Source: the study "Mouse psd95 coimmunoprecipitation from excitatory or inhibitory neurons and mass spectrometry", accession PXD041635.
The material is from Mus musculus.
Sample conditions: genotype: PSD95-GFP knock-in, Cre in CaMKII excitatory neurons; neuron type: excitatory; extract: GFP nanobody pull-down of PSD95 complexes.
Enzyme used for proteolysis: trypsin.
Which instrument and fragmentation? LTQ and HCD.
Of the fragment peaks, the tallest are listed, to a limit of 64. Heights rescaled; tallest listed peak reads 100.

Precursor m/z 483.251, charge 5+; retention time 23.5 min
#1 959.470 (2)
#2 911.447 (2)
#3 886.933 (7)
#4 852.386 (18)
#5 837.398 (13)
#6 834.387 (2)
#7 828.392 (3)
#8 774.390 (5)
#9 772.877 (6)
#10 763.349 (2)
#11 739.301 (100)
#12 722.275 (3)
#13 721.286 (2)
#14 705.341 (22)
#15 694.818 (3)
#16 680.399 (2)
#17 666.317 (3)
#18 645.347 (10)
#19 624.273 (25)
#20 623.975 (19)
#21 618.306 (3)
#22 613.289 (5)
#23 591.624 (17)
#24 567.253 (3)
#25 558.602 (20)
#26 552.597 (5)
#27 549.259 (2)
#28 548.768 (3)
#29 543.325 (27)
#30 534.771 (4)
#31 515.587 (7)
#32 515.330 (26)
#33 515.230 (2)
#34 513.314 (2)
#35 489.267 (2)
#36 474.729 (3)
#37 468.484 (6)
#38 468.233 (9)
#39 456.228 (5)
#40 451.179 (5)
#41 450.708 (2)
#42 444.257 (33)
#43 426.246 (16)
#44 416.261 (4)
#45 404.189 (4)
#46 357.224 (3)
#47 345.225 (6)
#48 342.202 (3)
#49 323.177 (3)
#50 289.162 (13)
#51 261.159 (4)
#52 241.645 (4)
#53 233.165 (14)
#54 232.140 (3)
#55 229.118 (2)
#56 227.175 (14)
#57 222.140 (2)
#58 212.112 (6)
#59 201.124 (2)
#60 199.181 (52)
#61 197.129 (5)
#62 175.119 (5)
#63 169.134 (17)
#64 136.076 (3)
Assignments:
mz,ion
136.076,Imm-Y
175.119,y1
232.140,y2
241.645,y4 2+
323.177,y5 2+
345.225,y3
357.224,b3
416.261,a4
426.246,b4-H2O
444.257,b4
456.228,y7 2+
515.330,a5
515.587,y13 3+
543.325,b5
549.259,y9 2+
558.602,y14 3+
591.624,y15 3+
623.975,y16 3+
645.347,y5
666.317,y11 2+
772.877,y13 2+
774.390,y6
828.392,y14-H2O 2+
837.398,y14 2+
886.933,y15 2+
911.447,y7
ID: RTVSVPVEGRPHGEHEYHLGR - near certain
Mods: none
Monoisotopic mass: 2411.2207 Da
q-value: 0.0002
Protein's organism: Mus musculus
Observed mass: 2411.219 Da
Residues whose order the peaks leave open: R1-V3, G9-R10, P11-H12, G13-E14